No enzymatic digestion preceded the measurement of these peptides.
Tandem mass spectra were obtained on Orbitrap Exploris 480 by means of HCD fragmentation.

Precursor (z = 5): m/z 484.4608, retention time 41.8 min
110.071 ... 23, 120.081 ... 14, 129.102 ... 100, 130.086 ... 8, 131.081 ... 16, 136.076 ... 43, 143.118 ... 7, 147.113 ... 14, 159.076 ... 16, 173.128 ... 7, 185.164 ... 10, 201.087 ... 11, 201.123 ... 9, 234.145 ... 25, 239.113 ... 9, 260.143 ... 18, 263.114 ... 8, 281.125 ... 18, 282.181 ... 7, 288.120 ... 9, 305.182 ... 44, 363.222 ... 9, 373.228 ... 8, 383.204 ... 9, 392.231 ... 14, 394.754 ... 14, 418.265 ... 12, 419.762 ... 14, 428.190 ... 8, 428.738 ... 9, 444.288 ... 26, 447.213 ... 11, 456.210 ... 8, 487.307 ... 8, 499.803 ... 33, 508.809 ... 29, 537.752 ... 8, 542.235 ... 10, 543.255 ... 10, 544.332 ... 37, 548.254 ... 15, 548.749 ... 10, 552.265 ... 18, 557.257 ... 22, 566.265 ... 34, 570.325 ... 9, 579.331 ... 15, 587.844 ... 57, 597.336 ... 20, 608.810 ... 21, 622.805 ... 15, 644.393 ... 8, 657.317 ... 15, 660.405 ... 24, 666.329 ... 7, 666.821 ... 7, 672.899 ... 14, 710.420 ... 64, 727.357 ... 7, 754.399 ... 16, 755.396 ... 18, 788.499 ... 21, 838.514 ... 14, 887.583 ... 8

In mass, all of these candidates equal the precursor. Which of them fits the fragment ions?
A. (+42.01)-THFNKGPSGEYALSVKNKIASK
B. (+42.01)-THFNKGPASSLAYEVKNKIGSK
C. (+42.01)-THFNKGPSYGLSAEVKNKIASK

(+42.01)-THFNKGPSYGLSAEVKNKIASK (C).

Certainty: 0.99
Peak labels:
129.102  y1-H2O
587.844  y11^2
305.182  y3
136.076  imm. Y
544.332  y10^2
566.265  b10^2
499.803  y9-H2O^2
508.809  y9^2
444.288  y8^2
234.145  y2
660.405  y6
110.071  imm. H
557.257  b10-H2O^2
788.499  y7
281.125  b2
131.081  int. SA-CO
159.076  int. SA
622.805  b11^2
657.317  b12-H2O^2
579.331  y11-NH3^2
394.754  y7^2
392.231  y11^3
672.899  y13^2
120.081  imm. F
147.113  y1
418.265  y4
201.087  int. AE
447.213  b8-H2O^2
542.235  b4
288.120  int. SAE
201.123  y4-NH3^2
363.222  y10^3
537.752  b9^2
263.114  b2-H2O
644.393  y12^2
428.190  b3
130.086  y1-NH3
666.329  b12^2
727.357  b6